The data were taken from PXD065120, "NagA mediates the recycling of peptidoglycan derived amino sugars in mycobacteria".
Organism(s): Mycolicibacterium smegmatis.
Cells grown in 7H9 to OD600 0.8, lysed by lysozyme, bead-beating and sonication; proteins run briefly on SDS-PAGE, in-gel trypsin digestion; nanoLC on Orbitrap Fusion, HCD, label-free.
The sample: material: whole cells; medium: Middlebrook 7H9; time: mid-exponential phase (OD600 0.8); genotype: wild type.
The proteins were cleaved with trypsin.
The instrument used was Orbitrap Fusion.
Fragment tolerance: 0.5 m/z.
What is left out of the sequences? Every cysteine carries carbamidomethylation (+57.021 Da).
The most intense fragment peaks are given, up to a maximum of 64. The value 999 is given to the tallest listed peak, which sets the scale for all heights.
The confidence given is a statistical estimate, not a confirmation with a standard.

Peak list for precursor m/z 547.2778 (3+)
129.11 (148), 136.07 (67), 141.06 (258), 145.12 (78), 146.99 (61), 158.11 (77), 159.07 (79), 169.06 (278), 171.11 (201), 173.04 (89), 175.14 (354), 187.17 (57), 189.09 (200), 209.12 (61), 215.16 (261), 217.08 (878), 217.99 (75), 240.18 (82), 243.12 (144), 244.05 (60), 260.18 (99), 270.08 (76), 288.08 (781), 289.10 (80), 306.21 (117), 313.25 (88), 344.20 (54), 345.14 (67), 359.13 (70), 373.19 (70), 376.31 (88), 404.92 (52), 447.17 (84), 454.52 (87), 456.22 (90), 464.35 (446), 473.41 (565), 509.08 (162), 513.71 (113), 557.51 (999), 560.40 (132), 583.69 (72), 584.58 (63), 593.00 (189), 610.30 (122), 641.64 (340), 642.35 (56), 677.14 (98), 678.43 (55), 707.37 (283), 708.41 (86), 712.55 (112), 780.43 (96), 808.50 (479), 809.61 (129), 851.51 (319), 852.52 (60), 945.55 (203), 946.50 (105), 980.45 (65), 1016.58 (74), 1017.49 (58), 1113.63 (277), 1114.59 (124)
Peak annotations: 175.14 -> y_1 +R | 560.40 -> y_5 | 707.37 -> y_6 +F | 808.50 -> y_7 +T | 404.92 -> y_7++ | 945.55 -> y_8 +H | 1016.58 -> y_9 +A | 509.08 -> y_9++ | 1113.63 -> y_10 +P | 557.51 -> y_10++ | 593.00 -> y_11++ +A | 641.64 -> y_12++ +P | 712.55 -> y_14++ +AA | 513.71 -> y_15+++ +D | 217.08 -> b_2 +TD | 288.08 -> b_3 +A | 359.13 -> b_4 +A | 456.22 -> b_5 +P | 158.11 -> y_1-NH3 | 464.35 -> y_8-H2O++ | 189.09 -> a_2 | 260.18 -> a_3 | 473.41 -> y_4 or y_8++ | 677.14 -> y_13++ or b_14++ | 708.41 -> y_6 13C | 809.61 -> y_7 13C | 946.50 -> y_8 13C | 1017.49 -> y_9 13C | 1114.59 -> y_10 13C
Plausible peptides:
1. TDAAPAPAHTFSQGIR	98%
Modifications: none; Mass error: +0.1 ppm; Cleavages seen: 12 of 15; Protein match: Endoribonuclease L-PSP, putative (MSMEG_3782, A0QYT8)